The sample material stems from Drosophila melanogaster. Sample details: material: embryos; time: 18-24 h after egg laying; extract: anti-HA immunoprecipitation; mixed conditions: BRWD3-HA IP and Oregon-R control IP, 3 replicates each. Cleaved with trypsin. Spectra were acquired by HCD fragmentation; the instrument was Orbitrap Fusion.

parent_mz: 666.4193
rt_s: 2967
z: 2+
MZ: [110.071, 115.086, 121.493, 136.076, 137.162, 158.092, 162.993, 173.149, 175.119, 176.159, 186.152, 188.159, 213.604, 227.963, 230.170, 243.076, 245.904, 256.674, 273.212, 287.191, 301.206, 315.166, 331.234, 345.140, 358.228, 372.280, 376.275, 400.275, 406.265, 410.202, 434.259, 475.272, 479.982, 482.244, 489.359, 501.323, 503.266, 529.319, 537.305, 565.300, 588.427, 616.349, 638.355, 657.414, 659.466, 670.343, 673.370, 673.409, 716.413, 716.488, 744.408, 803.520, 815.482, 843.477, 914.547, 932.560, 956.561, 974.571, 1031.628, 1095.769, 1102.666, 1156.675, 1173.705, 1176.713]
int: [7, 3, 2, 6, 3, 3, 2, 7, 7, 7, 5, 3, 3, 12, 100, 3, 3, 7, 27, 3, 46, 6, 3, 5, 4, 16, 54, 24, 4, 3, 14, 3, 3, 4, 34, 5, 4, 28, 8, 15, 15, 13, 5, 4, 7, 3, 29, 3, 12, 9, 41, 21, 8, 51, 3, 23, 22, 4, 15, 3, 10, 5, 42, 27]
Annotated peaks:
376.275 y1
489.359 y2
588.427 y3
659.466 y4
716.488 y5
803.520 y6
932.560 y7
1031.628 y8
301.206 b1
400.275 b2
529.319 b3
616.349 b4
673.370 b5
744.408 b6
843.477 b7
956.561 b8
914.547 y7-H2O
273.212 a1
372.280 a2
501.323 a3
716.413 a6
815.482 a7
657.414 prec-H2O²⁺
315.166 internal-SGAV
345.140 internal-ESGA
230.170 intact tag
Rank 1: (tmt)-AVESGAVIK(tmt)
Estimated confidence: 99%
Modified residues: a TMT 6/10/11-plex tag on the N-terminus and a TMT 6/10/11-plex tag on K9; Theoretical neutral mass: 1330.8226 Da; Precursor error: +1.1 ppm; Share of listed intensity explained: 71%; Cleavages seen: 8 of 8; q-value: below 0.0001